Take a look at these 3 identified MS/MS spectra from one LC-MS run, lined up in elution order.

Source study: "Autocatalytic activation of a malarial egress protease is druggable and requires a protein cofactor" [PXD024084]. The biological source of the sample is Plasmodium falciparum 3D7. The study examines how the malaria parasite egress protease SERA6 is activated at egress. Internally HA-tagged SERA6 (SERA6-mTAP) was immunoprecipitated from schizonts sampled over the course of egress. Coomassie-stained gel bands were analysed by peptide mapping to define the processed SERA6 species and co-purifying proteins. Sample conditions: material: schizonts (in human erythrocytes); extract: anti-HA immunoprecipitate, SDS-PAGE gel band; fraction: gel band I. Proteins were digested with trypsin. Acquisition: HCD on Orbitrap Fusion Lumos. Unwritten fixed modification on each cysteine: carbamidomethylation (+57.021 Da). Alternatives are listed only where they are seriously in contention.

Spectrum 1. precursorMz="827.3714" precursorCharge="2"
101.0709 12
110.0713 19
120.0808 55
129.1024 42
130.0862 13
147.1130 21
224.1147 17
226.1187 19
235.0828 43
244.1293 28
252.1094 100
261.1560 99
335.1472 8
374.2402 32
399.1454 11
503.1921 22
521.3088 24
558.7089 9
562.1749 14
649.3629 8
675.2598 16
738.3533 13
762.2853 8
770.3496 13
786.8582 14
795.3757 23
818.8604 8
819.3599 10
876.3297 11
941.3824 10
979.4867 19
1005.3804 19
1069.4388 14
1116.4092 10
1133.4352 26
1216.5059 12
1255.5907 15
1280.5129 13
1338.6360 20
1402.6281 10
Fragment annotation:
252.1094 b2
261.1560 y2
120.0808 immonium F
235.0828 b2-NH3
129.1024 y1-H2O
374.2402 y3
244.1293 y2-NH3
1133.4352 b9
521.3088 y4
795.3757 precursor-CH4SO^2
503.1921 b8^2
147.1130 y1
1338.6360 y11-CH4SO
979.4867 y8
1005.3804 b8
110.0713 immonium H
224.1147 a2
675.2598 b5
1255.5907 y10
562.1749 b4
1069.4388 b9-CH4SO
1280.5129 b10
770.3496 y12^2
130.0862 y1-NH3
738.3533 y12-CH4SO^2
1216.5059 b10-CH4SO
101.0709 immonium Q
399.1454 b3
876.3297 b7
1402.6281 y11
941.3824 b8-CH4SO
819.3599 precursor-NH3^2 13C
1116.4092 b9-NH3
558.7089 b9-NH3^2
818.8604 precursor-NH3^2
649.3629 y5
335.1472 b3-CH4SO
762.2853 b6
Top candidate: NHM[Oxidation]M[Dioxidation]LSNEQFINK
Conf.: high
Other candidates: none
Taxon: Plasmodium falciparum

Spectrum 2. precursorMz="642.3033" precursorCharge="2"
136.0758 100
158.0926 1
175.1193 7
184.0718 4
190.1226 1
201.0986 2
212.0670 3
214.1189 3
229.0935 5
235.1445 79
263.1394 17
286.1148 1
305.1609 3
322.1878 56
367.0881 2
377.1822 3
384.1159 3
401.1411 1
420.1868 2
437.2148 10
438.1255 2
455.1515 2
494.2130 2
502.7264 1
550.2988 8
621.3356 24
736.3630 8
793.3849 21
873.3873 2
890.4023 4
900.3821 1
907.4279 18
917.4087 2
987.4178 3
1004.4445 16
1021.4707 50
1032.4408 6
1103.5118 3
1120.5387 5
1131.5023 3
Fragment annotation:
136.0758 immonium Y
235.1445 a2
322.1878 y2
1021.4707 y9
621.3356 y5
793.3849 y7
907.4279 y8
263.1394 b2
1004.4445 y9-NH3
437.2148 y3
550.2988 y4
736.3630 y6
175.1193 y1
1120.5387 y10
229.0935 int(NN)
890.4023 y8-NH3
377.1822 b3
214.1189 int(VN)
305.1609 y2-NH3
1103.5118 y10-NH3
201.0986 int(NN-CO)
420.1868 y3-NH3
401.1411 int(NNGD)
158.0926 y1-NH3
502.7264 y9-NH3^2
286.1148 int(NNG)
Top candidate: YVNNGDALDFR
Conf.: very high
Other candidates: none
Taxon: Plasmodium falciparum
Specificity: one end was not made by the enzyme

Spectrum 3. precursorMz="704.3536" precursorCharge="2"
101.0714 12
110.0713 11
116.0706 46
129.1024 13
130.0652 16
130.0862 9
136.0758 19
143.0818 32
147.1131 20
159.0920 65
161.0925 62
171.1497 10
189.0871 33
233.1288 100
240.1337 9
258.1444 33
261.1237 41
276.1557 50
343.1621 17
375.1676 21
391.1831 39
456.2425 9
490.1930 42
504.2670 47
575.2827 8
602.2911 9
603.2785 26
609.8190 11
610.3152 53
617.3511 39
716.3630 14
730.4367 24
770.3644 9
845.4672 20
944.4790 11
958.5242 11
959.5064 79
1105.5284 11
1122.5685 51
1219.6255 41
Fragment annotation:
233.1288 int(PY-CO)
959.5064 y8
161.0925 a2
610.3152 y10^2
1122.5685 y9
276.1557 y2
504.2670 y4
490.1930 int(PYNN[Deamidated])
1219.6255 y10
261.1237 int(PY)
617.3511 y5
391.1831 y3
189.0871 b2
258.1444 a3
603.2785 int(PYNN[Deamidated]I)
730.4367 y6
375.1676 int(PYN)
845.4672 y7
147.1131 y1
136.0758 immonium Y
343.1621 int(NN[Deamidated]I)
716.3630 int(PYNN[Deamidated]II)
129.1024 y1-H2O
456.2425 int(NN[Deamidated]II)
130.0862 y1-NH3
Top candidate: STPYNN[Deamidated]IILDEK
Conf.: high
Other candidates: none
Taxon: Plasmodium falciparum